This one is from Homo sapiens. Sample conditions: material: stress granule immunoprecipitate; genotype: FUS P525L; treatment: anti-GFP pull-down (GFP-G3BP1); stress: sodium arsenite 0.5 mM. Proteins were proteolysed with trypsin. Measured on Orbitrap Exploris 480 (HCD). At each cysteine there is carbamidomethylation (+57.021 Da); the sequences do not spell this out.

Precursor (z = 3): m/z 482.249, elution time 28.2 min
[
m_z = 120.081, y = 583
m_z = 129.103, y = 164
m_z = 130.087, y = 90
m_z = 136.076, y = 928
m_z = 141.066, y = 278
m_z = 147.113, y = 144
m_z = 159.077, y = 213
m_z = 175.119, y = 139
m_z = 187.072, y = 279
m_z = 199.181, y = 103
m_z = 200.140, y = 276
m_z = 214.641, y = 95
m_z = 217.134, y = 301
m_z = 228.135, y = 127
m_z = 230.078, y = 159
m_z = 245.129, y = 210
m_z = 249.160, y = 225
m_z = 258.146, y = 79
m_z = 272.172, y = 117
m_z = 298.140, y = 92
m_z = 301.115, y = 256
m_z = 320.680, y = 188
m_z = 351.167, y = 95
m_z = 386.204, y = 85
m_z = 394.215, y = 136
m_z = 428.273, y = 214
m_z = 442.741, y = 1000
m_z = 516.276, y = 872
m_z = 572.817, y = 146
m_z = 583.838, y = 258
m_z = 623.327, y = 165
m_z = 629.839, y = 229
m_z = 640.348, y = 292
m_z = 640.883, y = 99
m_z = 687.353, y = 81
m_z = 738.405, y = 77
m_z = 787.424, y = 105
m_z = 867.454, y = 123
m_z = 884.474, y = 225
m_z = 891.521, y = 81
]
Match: ADNIFPFPDRPR - almost certain
Modified residues: none; Formula: C66H97N19O18; Intensity explained: 70%; Protein: Cytoplasmic polyadenylation element-binding protein 4 (CPEB4, Q17RY0); Position in protein: 368-379; Protein's organism: Homo sapiens
Ions assigned:
- 175.119: y1+ +R
- 272.172: y2+ +P
- 428.273: y3+ +R
- 214.641: y3++
- 640.348: y5+ +PD
- 320.680: y5++
- 787.424: y6+ +F
- 394.215: y6++
- 884.474: y7+ +P
- 442.741: y7++
- 516.276: y8++ +F
- 572.817: y9++ +I
- 629.839: y10++ +N
- 687.353: y11++ +D
- 187.072: b2+ +AD
- 301.115: b3+ +N
- 623.327: y5-NH3+
- 867.454: y7-NH3+
- 159.077: a2+
- 200.140: int NI-CO
- 217.134: int FP-CO
- 228.135: int NI
- 230.078: int DN
- 245.129: int FP
- 120.081: imm F